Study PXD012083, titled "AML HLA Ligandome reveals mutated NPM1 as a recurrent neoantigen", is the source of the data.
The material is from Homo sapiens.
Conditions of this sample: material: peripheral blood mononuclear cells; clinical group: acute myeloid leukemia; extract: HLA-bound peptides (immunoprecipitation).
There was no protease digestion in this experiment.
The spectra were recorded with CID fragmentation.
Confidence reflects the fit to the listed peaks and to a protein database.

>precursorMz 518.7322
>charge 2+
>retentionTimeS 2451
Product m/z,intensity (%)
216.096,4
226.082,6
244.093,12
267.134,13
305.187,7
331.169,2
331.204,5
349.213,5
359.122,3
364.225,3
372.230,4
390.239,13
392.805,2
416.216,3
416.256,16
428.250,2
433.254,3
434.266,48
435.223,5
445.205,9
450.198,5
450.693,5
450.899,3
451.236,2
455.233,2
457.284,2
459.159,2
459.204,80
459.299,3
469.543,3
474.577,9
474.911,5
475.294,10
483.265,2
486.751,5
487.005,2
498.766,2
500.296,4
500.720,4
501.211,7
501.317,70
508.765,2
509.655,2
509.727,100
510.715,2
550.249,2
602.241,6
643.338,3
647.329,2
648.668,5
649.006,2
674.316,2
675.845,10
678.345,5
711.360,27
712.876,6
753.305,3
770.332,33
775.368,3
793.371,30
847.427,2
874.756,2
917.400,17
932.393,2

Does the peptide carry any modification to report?
No modifications to list.

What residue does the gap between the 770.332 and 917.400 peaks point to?
The residue matching the gap of 147.068 is phenylalanine (F), residue mass 147.068.

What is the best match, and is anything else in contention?
NEDKDPAFT
Assignment confidence: 0.99
Competing matches: -

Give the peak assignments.
267.134 y2, 435.223 y4, 550.249 y5, 678.345 y6, 793.371 y7, 244.093 b2, 359.122 b3, 602.241 b5, 770.332 b7, 917.400 b8, 459.204 b8++, 775.368 y7-H2O, 226.082 b2-H2O, 753.305 b7-NH3, 450.198 b8-H2O++, 450.693 b8-NH3++, 216.096 a2, 509.727 p-H2O++

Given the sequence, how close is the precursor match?
Error -1.0 ppm vs. calculated m/z 518.7327.